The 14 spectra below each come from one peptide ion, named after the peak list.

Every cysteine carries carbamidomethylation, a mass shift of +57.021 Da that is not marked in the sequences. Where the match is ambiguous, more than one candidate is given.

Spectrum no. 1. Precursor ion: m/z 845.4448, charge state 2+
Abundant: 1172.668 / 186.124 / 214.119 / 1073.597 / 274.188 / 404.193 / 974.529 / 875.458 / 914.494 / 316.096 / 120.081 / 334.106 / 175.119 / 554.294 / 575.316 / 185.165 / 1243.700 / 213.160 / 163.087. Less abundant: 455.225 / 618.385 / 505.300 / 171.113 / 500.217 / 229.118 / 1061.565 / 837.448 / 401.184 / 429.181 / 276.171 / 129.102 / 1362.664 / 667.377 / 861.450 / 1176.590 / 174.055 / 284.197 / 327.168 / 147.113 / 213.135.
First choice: EGM[+15.9949]IAVVVGTITNDVR
Chance of being right: 0.99
Also possible: none
Formula: C71H124N20O25S; Precursor neutral mass: 1688.875 Da
Assignments:
m/z 1172.67: y11
m/z 1073.60: y10
m/z 274.19: y2
m/z 974.53: y9
m/z 875.46: y8
m/z 316.10: b3-H2O
m/z 334.11: b3
m/z 175.12: y1
m/z 1243.70: y12
m/z 500.22: b5-H2O
m/z 429.18: b4-H2O
m/z 284.20: IAV internal

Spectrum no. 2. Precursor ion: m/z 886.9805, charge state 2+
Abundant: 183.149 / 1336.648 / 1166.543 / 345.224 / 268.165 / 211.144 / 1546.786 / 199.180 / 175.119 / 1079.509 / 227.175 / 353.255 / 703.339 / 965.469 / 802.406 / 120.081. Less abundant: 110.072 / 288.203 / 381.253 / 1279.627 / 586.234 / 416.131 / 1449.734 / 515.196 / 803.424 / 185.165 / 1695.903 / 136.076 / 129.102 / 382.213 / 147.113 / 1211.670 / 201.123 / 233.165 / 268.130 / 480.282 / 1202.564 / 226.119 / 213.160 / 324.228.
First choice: ILPIGLSNYVNEDGIR
Chance of being right: 0.99
Also possible: none
Formula: C79H129N21O25; Precursor neutral mass: 1771.946 Da
Assignments:
m/z 183.15: LP-CO internal
m/z 1336.65: y12
m/z 1166.54: y10
m/z 345.22: y3
m/z 268.17: PIG internal
m/z 211.14: LP internal
m/z 1546.79: y14
m/z 199.18: a2
m/z 175.12: y1
m/z 1079.51: y9
m/z 227.18: b2
m/z 703.34: y6
m/z 965.47: y8
m/z 802.41: y7
m/z 288.20: y2
m/z 381.25: LPIG internal
m/z 1279.63: y11
m/z 1449.73: y13
m/z 136.08: imm(Y)
m/z 201.12: LS internal
m/z 324.23: b3

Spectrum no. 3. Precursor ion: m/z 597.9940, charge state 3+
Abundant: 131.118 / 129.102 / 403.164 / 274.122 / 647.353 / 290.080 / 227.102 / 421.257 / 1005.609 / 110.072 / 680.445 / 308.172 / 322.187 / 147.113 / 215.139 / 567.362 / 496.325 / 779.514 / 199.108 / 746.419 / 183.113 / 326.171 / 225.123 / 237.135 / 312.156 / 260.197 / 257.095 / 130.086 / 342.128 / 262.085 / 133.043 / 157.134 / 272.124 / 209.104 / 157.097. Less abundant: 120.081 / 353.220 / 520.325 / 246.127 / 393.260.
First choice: LCELGVDPEVLAHVIK
Chance of being right: 0.99
Also possible: none
Formula: C80H134N20O24S; Precursor neutral mass: 1790.960 Da
Assignments:
m/z 129.10: y1-H2O
m/z 403.16: b3
m/z 274.12: b2
m/z 647.35: PEVLAH internal
m/z 421.26: VLAH internal
m/z 1005.61: y9
m/z 110.07: imm(H)
m/z 680.45: y6
m/z 308.17: AHV internal
m/z 322.19: LAH internal
m/z 147.11: y1
m/z 567.36: y5
m/z 496.33: y4
m/z 779.51: y7
m/z 326.17: PEV internal
m/z 312.16: VDP internal
m/z 260.20: y2
m/z 130.09: y1-NH3
m/z 342.13: DPE internal
m/z 133.04: imm(C(cam))
m/z 272.12: GVD internal
m/z 246.13: a2

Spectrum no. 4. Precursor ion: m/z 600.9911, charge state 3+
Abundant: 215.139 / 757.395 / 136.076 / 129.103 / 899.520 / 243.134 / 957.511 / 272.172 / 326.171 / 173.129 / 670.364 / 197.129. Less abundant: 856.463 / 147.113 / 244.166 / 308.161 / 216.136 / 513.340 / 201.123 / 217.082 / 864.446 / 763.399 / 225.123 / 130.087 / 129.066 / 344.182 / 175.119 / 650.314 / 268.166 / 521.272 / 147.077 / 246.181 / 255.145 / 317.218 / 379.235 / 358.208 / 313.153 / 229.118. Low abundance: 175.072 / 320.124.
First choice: LETDLDSKPSTTPVAVK
Chance of being right: 0.90
Also possible: none
Formula: C78H133N19O29; Precursor neutral mass: 1799.951 Da
Assignments:
m/z 215.14: a2
m/z 129.10: y1-H2O
m/z 899.52: y9
m/z 243.13: b2
m/z 326.17: b3-H2O
m/z 147.11: y1
m/z 513.34: y5
m/z 225.12: b2-H2O
m/z 130.09: y1-NH3
m/z 344.18: b3
m/z 268.17: PVA internal
m/z 246.18: y2
m/z 317.22: y3

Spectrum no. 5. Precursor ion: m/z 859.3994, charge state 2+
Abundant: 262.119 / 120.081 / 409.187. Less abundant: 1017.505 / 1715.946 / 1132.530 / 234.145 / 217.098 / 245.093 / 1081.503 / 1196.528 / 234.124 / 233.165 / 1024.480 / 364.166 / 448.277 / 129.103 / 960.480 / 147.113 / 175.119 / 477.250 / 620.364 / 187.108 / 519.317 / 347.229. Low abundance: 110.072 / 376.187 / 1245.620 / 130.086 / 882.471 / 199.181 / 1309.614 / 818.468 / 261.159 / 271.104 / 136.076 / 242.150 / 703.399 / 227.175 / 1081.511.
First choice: FNFLDGPCM[+15.9949]TATLSK
Chance of being right: 0.99
Also possible: none
Formula: C75H116N18O24S2; Precursor neutral mass: 1716.784 Da
Assignments:
m/z 262.12: b2
m/z 120.08: imm(F)
m/z 409.19: b3
m/z 1017.51: y10-CH4SO
m/z 1132.53: y11-CH4SO
m/z 234.15: y2
m/z 245.09: b2-NH3
m/z 1081.50: y10
m/z 1196.53: y11
m/z 234.12: a2
m/z 233.17: FL-CO internal
m/z 1024.48: y9
m/z 448.28: y4
m/z 129.10: y1-H2O
m/z 960.48: y9-CH4SO
m/z 147.11: y1
m/z 620.36: y6
m/z 519.32: y5
m/z 347.23: y3
m/z 376.19: FLD internal
m/z 1245.62: y12-CH4SO
m/z 130.09: y1-NH3
m/z 1309.61: y12
m/z 261.16: FL internal
m/z 703.40: y7-CH4SO

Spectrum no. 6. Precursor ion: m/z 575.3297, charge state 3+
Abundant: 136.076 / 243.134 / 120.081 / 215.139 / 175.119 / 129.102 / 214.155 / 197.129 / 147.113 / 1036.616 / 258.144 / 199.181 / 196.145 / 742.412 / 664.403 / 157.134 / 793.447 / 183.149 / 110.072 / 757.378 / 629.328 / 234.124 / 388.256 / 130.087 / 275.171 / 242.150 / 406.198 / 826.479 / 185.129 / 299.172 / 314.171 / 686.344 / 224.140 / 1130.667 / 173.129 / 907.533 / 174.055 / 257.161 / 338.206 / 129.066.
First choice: LEAINFPINTLHITK
Chance of being right: 0.90
Also possible: none
Formula: C80H130N20O22; Precursor neutral mass: 1722.967 Da
Assignments:
m/z 243.13: b2
m/z 120.08: imm(F)
m/z 215.14: a2
m/z 129.10: y1-H2O
m/z 147.11: y1
m/z 1036.62: y9
m/z 110.07: imm(H)
m/z 130.09: y1-NH3
m/z 826.48: y7
m/z 299.17: AIN internal
m/z 314.17: b3

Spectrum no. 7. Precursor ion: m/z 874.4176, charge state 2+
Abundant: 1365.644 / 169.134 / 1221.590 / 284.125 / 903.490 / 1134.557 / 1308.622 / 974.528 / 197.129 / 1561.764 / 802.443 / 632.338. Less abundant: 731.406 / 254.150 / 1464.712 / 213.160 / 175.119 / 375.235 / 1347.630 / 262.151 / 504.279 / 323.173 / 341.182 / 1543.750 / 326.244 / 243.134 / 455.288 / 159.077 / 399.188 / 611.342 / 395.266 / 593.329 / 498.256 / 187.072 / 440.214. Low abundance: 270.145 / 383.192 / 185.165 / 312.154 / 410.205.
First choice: DAPVGSSCATAVQELSR
Chance of being right: 0.99
Also possible: none
Formula: C70H118N22O28S; Precursor neutral mass: 1746.821 Da
Assignments:
m/z 1365.64: y13
m/z 169.13: PV-CO internal
m/z 1221.59: y11
m/z 284.13: b3
m/z 903.49: y8
m/z 1134.56: y10
m/z 1308.62: y12
m/z 974.53: y9
m/z 197.13: PV internal
m/z 1561.76: y15
m/z 802.44: y7
m/z 632.34: y5
m/z 731.41: y6
m/z 254.15: PVG internal
m/z 1464.71: y14
m/z 175.12: y1
m/z 375.24: y3
m/z 1347.63: y13-H2O
m/z 262.15: y2
m/z 504.28: y4
m/z 341.18: PVGS internal
m/z 1543.75: y15-H2O
m/z 243.13: EL internal
m/z 159.08: a2
m/z 187.07: b2
m/z 440.21: b5
m/z 383.19: b4

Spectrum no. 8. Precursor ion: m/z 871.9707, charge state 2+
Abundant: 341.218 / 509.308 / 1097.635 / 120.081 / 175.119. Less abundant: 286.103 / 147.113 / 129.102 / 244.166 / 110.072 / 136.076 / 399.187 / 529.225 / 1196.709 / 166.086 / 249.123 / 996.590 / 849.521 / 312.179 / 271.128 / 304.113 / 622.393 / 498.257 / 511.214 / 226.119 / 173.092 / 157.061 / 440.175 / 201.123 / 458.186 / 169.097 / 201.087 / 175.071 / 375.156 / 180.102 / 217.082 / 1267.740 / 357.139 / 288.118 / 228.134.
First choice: SSEATAVTFVQLPAPPK
Chance of being right: 0.99
Also possible: none
Formula: C79H127N19O25; Precursor neutral mass: 1741.927 Da
Assignments:
m/z 341.22: y3
m/z 509.31: y5
m/z 1097.64: y10
m/z 120.08: imm(F)
m/z 286.10: b3-H2O
m/z 147.11: y1
m/z 129.10: y1-H2O
m/z 244.17: y2
m/z 529.23: b6-H2O
m/z 1196.71: y11
m/z 249.12: TF internal
m/z 996.59: y9
m/z 849.52: y8
m/z 304.11: b3
m/z 622.39: y6
m/z 173.09: AT internal
m/z 157.06: b2-H2O
m/z 201.12: VT internal
m/z 458.19: b5-H2O
m/z 169.10: PA internal
m/z 201.09: EA internal
m/z 175.07: b2
m/z 217.08: SE internal
m/z 1267.74: y12
m/z 357.14: b4-H2O
m/z 288.12: SEA internal
m/z 228.13: VQ internal

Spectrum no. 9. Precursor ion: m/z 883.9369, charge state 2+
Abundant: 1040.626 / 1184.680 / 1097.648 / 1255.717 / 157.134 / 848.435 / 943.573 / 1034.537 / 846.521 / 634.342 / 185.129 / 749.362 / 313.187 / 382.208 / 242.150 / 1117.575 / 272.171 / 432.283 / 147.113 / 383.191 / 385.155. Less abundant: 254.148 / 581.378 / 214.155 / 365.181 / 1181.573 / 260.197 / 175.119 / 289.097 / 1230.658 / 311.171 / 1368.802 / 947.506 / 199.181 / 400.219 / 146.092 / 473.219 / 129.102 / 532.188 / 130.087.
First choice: ALQCLM[+15.9949]SVVDSDTAIK
Chance of being right: 0.99
Also possible: none
Formula: C73H127N19O27S2; Precursor neutral mass: 1765.859 Da
Assignments:
m/z 157.13: a2
m/z 848.44: y8
m/z 1034.54: y10
m/z 634.34: y6
m/z 185.13: b2
m/z 749.36: y7
m/z 313.19: b3
m/z 1117.58: y11-CH4SO
m/z 432.28: y4
m/z 147.11: y1
m/z 1181.57: y11
m/z 260.20: y2
m/z 1230.66: y12-CH4SO
m/z 947.51: y9
m/z 473.22: b4
m/z 129.10: y1-H2O
m/z 130.09: y1-NH3

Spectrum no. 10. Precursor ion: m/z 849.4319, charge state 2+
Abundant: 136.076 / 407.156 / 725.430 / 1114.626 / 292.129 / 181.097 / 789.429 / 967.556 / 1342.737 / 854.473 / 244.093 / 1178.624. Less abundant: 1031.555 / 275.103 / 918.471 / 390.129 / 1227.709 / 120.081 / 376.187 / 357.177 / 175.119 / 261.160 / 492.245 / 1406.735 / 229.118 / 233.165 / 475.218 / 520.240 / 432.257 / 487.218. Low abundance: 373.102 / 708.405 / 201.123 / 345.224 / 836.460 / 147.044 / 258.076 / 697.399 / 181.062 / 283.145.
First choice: YQDIFLEPM[+15.9949]LSGLR
Chance of being right: 0.99
Also possible: none
Formula: C77H120N18O23S; Precursor neutral mass: 1696.849 Da
Assignments:
m/z 136.08: imm(Y)
m/z 407.16: b3
m/z 725.43: y7-CH4SO
m/z 1114.63: y10-CH4SO
m/z 292.13: b2
m/z 789.43: y7
m/z 967.56: y9-CH4SO
m/z 1342.74: y12-CH4SO
m/z 854.47: y8-CH4SO
m/z 244.09: QD internal
m/z 1178.62: y10
m/z 1031.56: y9
m/z 275.10: b2-NH3
m/z 918.47: y8
m/z 390.13: b3-NH3
m/z 1227.71: y11-CH4SO
m/z 120.08: imm(F)
m/z 376.19: DIF internal
m/z 357.18: QDI internal
m/z 175.12: y1
m/z 261.16: IF internal
m/z 492.25: a4
m/z 1406.74: y12
m/z 229.12: DI internal
m/z 233.17: IF-CO internal
m/z 520.24: b4
m/z 432.26: y4
m/z 201.12: LS internal
m/z 345.22: y3

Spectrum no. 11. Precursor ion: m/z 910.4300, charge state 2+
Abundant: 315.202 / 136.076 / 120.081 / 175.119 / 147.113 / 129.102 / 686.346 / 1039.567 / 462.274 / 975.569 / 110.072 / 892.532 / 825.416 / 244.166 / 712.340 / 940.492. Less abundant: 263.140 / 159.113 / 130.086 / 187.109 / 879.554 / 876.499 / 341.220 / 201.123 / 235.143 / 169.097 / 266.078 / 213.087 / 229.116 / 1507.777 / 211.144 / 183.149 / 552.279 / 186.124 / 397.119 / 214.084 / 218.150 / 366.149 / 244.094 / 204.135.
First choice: SSGSDM[+15.9949]TVVAFM[+15.9949]IFPAK
Chance of being right: 0.90
Also possible: none
Formula: C80H126N18O26S2; Precursor neutral mass: 1818.845 Da
Assignments:
m/z 315.20: y3
m/z 120.08: imm(F)
m/z 147.11: y1
m/z 129.10: y1-H2O
m/z 1039.57: y9
m/z 462.27: y4
m/z 975.57: y9-CH4SO
m/z 940.49: y8
m/z 130.09: y1-NH3
m/z 876.50: y8-CH4SO
m/z 201.12: y2-NH3
m/z 214.08: b3-H2O
m/z 218.15: y2
m/z 366.15: AFM[+15.9949] internal

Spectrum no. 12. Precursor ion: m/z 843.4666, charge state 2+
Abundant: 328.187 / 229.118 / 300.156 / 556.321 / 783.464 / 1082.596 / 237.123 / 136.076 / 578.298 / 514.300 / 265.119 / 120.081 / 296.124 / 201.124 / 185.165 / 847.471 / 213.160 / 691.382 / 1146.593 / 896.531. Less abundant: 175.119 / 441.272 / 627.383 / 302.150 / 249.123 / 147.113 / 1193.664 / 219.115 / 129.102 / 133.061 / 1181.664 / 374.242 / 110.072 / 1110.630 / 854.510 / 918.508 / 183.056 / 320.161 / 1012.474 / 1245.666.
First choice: LDVLVNNAGVIGM[+15.9949]GGIK
Chance of being right: 0.99
Also possible: none
Formula: C73H128N20O23S; Precursor neutral mass: 1684.919 Da
Assignments:
m/z 328.19: b3
m/z 229.12: b2
m/z 1082.60: y12-CH4SO
m/z 578.30: y6
m/z 514.30: y6-CH4SO
m/z 201.12: a2
m/z 847.47: y9
m/z 691.38: y7
m/z 1146.59: y12
m/z 441.27: b4
m/z 627.38: y7-CH4SO
m/z 147.11: y1
m/z 129.10: y1-H2O
m/z 1181.66: y13-CH4SO
m/z 374.24: y4
m/z 854.51: y10-CH4SO
m/z 918.51: y10
m/z 1245.67: y13

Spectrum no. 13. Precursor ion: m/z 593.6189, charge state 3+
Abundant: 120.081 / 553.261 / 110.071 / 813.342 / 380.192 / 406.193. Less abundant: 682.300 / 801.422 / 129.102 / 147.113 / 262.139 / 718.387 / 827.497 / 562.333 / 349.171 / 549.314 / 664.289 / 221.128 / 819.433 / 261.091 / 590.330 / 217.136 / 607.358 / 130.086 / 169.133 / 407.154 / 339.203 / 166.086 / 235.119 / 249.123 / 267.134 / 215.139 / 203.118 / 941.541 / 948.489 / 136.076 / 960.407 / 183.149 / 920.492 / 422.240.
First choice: LEHPLQTFMEFGSDK
Chance of being right: 0.99
Also possible: none
Formula: C80H119N19O25S; Precursor neutral mass: 1777.835 Da
Assignments:
m/z 120.08: imm(F)
m/z 553.26: y5
m/z 110.07: imm(H)
m/z 813.34: y7
m/z 380.19: b3
m/z 406.19: y4
m/z 682.30: y6
m/z 801.42: b7-H2O
m/z 129.10: y1-H2O
m/z 147.11: y1
m/z 262.14: y2
m/z 718.39: b6
m/z 562.33: a5
m/z 349.17: y3
m/z 664.29: y6-H2O
m/z 221.13: TF-CO internal
m/z 819.43: b7
m/z 261.09: ME internal
m/z 590.33: b5
m/z 130.09: y1-NH3
m/z 407.15: FGSD internal
m/z 339.20: PLQ internal
m/z 166.09: y3-H2O++
m/z 235.12: HP internal
m/z 249.12: TF internal
m/z 215.14: a2
m/z 948.49: b8-H2O
m/z 960.41: y8

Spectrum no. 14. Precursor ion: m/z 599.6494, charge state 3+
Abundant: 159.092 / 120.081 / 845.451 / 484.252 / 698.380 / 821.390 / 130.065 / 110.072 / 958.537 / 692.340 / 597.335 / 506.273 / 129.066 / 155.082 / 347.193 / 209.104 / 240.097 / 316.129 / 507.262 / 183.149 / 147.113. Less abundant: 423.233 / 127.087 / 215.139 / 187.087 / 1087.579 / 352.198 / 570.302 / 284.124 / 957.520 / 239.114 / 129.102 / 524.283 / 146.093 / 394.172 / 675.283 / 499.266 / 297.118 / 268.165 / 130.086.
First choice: QQGPLWEIFTIHAEK
Chance of being right: 0.99
Also possible: none
Formula: C84H125N21O23; Precursor neutral mass: 1795.926 Da
Assignments:
m/z 159.09: imm(W)
m/z 120.08: imm(F)
m/z 845.45: y7
m/z 484.25: y4
m/z 698.38: y6
m/z 821.39: b7-H2O
m/z 110.07: imm(H)
m/z 958.54: y8
m/z 597.34: y5
m/z 506.27: b5-H2O
m/z 155.08: GP internal
m/z 347.19: y3
m/z 209.10: HA internal
m/z 240.10: b2-NH3
m/z 316.13: WE internal
m/z 147.11: y1
m/z 423.23: y7++
m/z 127.09: GP-CO internal
m/z 215.14: TI internal
m/z 1087.58: y9
m/z 352.20: TIH internal
m/z 239.11: b2-H2O
m/z 129.10: y1-H2O
m/z 524.28: b5
m/z 394.17: b4-NH3
m/z 499.27: FTIH internal
m/z 297.12: b3-NH3
m/z 268.17: GPL internal
m/z 130.09: y1-NH3

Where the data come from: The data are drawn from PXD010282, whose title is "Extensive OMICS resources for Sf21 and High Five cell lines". Species in the dataset: Spodoptera frugiperda and Trichoplusia ni. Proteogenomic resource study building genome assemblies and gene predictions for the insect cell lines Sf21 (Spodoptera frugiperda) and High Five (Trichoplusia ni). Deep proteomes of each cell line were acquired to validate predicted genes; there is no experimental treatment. Proteolysis was carried out with trypsin. The peak lists were processed by MaxQuant, which moves fragments of known charge to their 1+ m/z.